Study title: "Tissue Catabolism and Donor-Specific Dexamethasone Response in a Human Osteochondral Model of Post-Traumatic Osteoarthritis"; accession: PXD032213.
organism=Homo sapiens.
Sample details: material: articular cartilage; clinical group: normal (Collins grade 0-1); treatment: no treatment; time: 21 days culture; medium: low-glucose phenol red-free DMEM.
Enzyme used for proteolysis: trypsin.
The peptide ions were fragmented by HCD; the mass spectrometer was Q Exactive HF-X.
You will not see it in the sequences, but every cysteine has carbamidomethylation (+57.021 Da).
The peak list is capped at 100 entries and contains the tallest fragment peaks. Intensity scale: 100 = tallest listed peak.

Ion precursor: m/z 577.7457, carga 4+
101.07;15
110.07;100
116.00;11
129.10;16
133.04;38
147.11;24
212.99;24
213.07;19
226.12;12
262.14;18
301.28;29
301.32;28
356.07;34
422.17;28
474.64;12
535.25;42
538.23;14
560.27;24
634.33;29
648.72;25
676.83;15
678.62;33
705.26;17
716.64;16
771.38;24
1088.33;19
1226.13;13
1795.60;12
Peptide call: CPQNCHCHSDLQHVICDK
Assignment confidence: very high
Intensity explained: 58%; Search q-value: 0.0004; Organism: Homo sapiens; Observed mass: 2306.954 Da; Cleavage: one end was not made by the enzyme; Residues the ladder does not order: P2-D10
Fragment assignments: 110.07 [imm(H)]; 535.25 [y4]; 133.04 [a1]; 634.33 [y5]; 422.17 [y3]; 648.72 [b10^2+]; 147.11 [y1]; 771.38 [y6]; 262.14 [y2]; 705.26 [b11^2+]; 716.64 [y17^3+]; 129.10 [y1-H2O]; 101.07 [imm(Q)]; 226.12 [internal-PQ]